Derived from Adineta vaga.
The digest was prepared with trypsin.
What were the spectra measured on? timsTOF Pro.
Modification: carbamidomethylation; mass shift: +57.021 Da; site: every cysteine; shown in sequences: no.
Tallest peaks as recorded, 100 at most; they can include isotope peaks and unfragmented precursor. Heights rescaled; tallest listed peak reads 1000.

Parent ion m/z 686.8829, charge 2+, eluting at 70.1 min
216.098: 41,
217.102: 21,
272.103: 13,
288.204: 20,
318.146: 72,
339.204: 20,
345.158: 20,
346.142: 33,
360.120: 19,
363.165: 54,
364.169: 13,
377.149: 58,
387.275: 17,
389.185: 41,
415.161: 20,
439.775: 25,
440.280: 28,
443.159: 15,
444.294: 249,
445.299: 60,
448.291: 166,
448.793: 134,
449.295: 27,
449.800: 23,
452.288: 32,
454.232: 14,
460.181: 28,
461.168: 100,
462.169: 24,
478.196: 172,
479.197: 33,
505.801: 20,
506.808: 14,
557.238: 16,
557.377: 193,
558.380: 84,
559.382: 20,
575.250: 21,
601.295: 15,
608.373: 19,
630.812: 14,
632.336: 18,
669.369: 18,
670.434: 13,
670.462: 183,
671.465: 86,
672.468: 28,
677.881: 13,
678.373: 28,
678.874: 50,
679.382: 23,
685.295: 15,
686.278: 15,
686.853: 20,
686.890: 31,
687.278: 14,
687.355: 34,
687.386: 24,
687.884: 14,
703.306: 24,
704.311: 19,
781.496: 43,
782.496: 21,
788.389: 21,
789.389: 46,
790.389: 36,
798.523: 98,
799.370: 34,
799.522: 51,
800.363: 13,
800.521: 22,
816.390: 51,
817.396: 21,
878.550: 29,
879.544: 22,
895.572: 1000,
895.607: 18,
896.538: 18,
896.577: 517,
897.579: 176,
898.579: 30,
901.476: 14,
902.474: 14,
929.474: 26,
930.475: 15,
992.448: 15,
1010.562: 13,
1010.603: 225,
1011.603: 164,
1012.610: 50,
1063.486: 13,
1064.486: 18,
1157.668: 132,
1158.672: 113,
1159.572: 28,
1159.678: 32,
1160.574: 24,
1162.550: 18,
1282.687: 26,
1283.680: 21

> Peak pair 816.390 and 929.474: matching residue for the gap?
It works out to 113.084, which fits leucine or isoleucine (L/I) (residue mass 113.084).

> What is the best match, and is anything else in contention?
TNFDPQLIGVLR (99%)

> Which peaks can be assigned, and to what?
895.57 is y8+, 896.58 is y8+ M+1, 444.29 is y4+, 1010.60 is y9+, 557.38 is y5+, 670.46 is y6+, 897.58 is y8+ M+2, 478.20 is b4+, 448.29 is y8++, 1011.60 is y9+ M+1, 448.79 is y8++ M+1, 1157.67 is y10+, 1158.67 is y10+ M+1, 461.17 is b4-NH3+, 798.52 is y7+, 671.47 is y6+ M+1, 558.38 is y5+ M+1, 445.30 is y4+ M+1, 377.15 is int(NFD), 363.17 is b3+, 816.39 is b7+, 799.52 is y7+ M+1, 1012.61 is y9+ M+2, 781.50 is y7-NH3+, 216.10 is b2+, 799.37 is b7-NH3+, 479.20 is b4+ M+1, 346.14 is b3-NH3+, 1159.68 is y10+ M+2, 452.29 is int(PQLI), 898.58 is y8+ M+3, 878.55 is y8-NH3+, 678.37 is precursor-NH3++, 460.18 is b4-H2O+, 672.47 is y6+ M+2, 449.30 is y8++ M+2, 929.47 is b8+, 439.78 is y8-NH3++, 703.31 is b6+, 462.17 is b4-NH3+ M+1, 449.80 is y8++ M+3, 800.52 is y7+ M+2, 817.40 is b7+ M+1, 575.25 is b5+, 782.50 is y7-NH3+ M+1, 505.80 is y9++, 345.16 is b3-H2O+, 339.20 is int(PQL), 288.20 is y2+, 559.38 is y5+ M+2, 704.31 is b6+ M+1, 387.28 is y3+, 557.24 is b5-H2O+, 930.48 is b8+ M+1, 454.23 is int(DPQL), 902.47 is a8+ M+1, 901.48 is a8+, 364.17 is b3+ M+1, 677.88 is precursor-H2O++

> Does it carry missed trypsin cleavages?
No missed cleavages.

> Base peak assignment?
The annotation at m/z 895.572 is y8+, which stands for the last 8 residues (PQLIGVLR), charge 1+.

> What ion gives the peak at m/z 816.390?
Assignment for m/z 816.390: b7+, i.e. the first 7 residues (TNFDPQL), charge 1+.